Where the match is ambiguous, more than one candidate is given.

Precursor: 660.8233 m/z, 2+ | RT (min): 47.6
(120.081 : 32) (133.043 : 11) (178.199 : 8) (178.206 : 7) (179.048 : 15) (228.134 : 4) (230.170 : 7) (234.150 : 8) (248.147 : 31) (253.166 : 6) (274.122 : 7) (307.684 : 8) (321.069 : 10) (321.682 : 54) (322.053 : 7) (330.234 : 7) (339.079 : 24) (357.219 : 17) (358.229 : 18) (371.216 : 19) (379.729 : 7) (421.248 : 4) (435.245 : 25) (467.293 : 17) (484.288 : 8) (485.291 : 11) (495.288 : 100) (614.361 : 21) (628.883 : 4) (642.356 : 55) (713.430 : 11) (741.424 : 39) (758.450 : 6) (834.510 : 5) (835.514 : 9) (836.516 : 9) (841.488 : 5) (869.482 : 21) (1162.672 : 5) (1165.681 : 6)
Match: (+229.16)-GAHFVQLC(+57.02)C(+57.02), high
Modifications: a TMT 6/10/11-plex tag on the N-terminus, carbamidomethylation on C8 and carbamidomethylation on C9 | Molecular formula: C54[13C]4H90N15[15N]O15S2 | Calculated mass: 1319.6318 Da | Error: +0.2 ppm | Intensity explained: 76% | Cleavages seen: 7 of 8 | Source protein: Methylcrotonoyl-CoA carboxylase beta chain, mitochondrial (Mccc2, Q3ULD5) | Location: 384-392 | Species: Mus musculus | Neutral mass: 1319.632 Da | Specificity: one end was not made by the enzyme | Order not fixed by the main ion series: G1-A2
Annotation:
(120.081 : 32) [immonium F] (133.043 : 11) [immonium C(cam)] (178.199 : 8) [?] (178.206 : 7) [?] (179.048 : 15) [y1+] (228.134 : 4) [int. VQ] (230.170 : 7) [tag ion] (234.150 : 8) [?] (248.147 : 31) [?] (253.166 : 6) [?] (274.122 : 7) [int. LC(+57.02)] (307.684 : 8) [?] (321.069 : 10) [y2-H2O+] (321.682 : 54) [b4++] (322.053 : 7) [?] (330.234 : 7) [a2+] (339.079 : 24) [y2+] (357.219 : 17) [?] (358.229 : 18) [b2+] (371.216 : 19) [b5++] (379.729 : 7) [?] (421.248 : 4) [?] (435.245 : 25) [b6++] (467.293 : 17) [a3+] (484.288 : 8) [?] (485.291 : 11) [?] (495.288 : 100) [b3+] (614.361 : 21) [a4+] (628.883 : 4) [?] (642.356 : 55) [b4+] (713.430 : 11) [a5+] (741.424 : 39) [b5+] (758.450 : 6) [?] (834.510 : 5) [?] (835.514 : 9) [?] (836.516 : 9) [?] (841.488 : 5) [a6+] (869.482 : 21) [b6+] (1162.672 : 5) [?] (1165.681 : 6) [?]

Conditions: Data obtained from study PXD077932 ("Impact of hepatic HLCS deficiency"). Taxonomy: Mus musculus. Recorded for this sample: run type: fraction series; material: liver; genotype: Hlcs floxed; time: 24 h fasted; tmt mix: eGFP-injected control and iCre-injected Hlcs liver knockout; fraction: 3. Enzyme: trypsin. Instrument: Orbitrap Fusion Lumos (fragmentation by HCD).